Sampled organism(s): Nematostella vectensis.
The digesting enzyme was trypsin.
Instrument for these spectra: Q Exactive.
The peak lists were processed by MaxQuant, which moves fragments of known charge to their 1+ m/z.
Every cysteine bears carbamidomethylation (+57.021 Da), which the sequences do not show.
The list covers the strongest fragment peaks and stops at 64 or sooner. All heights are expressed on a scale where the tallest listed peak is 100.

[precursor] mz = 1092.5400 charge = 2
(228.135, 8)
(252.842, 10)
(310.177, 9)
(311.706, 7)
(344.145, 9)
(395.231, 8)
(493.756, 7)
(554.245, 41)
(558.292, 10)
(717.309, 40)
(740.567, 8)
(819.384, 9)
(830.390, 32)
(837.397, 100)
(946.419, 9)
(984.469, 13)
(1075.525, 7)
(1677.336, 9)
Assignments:
| m/z | ion |
|---|---|
| 837.397 | y8 |
| 984.469 | y9 |
| 310.177 | b3 |
| 554.245 | b5 |
| 717.309 | b6 |
| 830.390 | b7 |
| 819.384 | y8-H2O |
| 344.145 | internal VED |
| 395.231 | internal PPSL |
| 558.292 | internal PPSLY |
What it could be:
- (pyro)-QVVEDYIVTGLFPPSLYSSS (90%)
Modifications: cyclisation to pyroglutamate on the N-terminus
Chemical formula: C102H150N20O33
Calculated mass: 2183.0674 Da
Backbone bonds with an ion: 6 of 19
Organism: Nematostella vectensis